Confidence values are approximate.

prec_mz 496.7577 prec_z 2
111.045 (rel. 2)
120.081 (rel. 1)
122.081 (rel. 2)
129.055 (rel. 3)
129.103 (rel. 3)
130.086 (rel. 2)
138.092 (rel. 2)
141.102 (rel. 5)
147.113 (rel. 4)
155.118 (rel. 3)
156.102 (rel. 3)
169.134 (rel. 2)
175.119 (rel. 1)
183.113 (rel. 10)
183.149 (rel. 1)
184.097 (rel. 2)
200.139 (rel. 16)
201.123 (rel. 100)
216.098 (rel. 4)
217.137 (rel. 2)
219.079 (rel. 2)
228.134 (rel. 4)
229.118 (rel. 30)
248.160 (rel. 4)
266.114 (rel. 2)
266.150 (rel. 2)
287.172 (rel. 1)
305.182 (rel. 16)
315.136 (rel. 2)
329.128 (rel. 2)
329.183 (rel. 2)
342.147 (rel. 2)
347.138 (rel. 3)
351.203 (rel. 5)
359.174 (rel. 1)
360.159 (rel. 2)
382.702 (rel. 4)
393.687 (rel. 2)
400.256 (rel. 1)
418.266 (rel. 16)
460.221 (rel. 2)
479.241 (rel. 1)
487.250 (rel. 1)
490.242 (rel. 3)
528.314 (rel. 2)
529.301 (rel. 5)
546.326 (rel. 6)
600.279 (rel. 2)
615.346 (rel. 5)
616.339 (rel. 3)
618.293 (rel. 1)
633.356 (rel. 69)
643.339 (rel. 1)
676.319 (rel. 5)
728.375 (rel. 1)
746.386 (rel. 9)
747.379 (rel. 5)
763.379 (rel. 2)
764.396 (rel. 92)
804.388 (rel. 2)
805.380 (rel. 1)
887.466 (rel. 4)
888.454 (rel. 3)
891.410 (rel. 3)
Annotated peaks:
147.113	y1 +K
248.160	y2 +T
305.182	y3 +G
418.266	y4 +L
546.326	y5 +Q
633.356	y6 +S
764.396	y7 +M
382.702	y7^2
229.118	b2 +N[Deamidated]L
360.159	b3 +M
129.103	y1-H2O
130.086	y1-NH3
287.172	y3-H2O
400.256	y4-H2O
528.314	y5-H2O
529.301	y5-NH3
615.346	y6-H2O
746.386	y7-H2O
342.147	b3-H2O
201.123	a2
216.098	internal SQ
219.079	internal MS
329.128	internal MSQ-H2O
329.183	internal SQL
347.138	internal MSQ
460.221	internal LMSQ
Shortlist:
- N[Deamidated]LMSQLGTK [99%]
Calculated mass: 991.5008 Da; Share of listed intensity explained: 78%; Backbone bonds with an ion: 7 of 8; Protein: Syntaxin-12 (STX12, Q86Y82); Position in protein: 45-53; Residues whose order the peaks leave open: N1-L2

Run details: Biological source: Homo sapiens. Protease for the digest: trypsin. Fragmented using HCD.